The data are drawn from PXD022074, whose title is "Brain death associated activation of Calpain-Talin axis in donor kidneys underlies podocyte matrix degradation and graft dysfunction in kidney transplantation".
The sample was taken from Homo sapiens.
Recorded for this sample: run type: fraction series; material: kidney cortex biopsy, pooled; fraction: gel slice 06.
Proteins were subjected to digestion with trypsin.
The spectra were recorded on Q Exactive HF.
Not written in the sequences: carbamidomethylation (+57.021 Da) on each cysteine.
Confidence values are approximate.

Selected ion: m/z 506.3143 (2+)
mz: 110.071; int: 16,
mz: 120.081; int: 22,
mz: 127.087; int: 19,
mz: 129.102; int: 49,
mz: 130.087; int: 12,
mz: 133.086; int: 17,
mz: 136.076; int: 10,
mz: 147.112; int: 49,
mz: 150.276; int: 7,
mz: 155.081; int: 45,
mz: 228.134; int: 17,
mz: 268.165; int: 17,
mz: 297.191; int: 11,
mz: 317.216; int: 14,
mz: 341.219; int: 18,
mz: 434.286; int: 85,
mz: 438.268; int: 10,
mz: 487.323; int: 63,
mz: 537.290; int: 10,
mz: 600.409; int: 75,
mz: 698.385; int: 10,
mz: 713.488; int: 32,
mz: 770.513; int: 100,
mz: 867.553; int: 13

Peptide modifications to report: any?
No, none.

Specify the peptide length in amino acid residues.
Residues: 11.

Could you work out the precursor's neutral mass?
1010.614 Da = 2 × (m/z − 1.00728).

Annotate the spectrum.
mz,ion
147.112,y1 +K
317.216,y3 +GI
487.323,y5 +GL
600.409,y6 +I
713.488,y7 +L
770.513,y8 +G
867.553,y9 +P
434.286,y9 2+
129.102,y1-H2O
130.087,y1-NH3
127.087,internal GP-CO
155.081,internal GP
228.134,internal GLG
268.165,internal PGL
341.219,internal GLIG
438.268,internal PGLIG

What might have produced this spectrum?
SGPGLIGLGIK - 99%

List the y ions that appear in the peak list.
y1, y3, y5, y6, y7, y8 and y9.

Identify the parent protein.
Superkiller complex protein 3 (SKIC3, Q6PGP7), residues 271 to 281.

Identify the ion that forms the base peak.
m/z: 770.513 | Ion: y8 | Description: the last 8 residues (GLIGLGIK), charge 1+

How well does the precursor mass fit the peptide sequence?
The theoretical m/z is 506.3135, which gives an error of +1.6 ppm.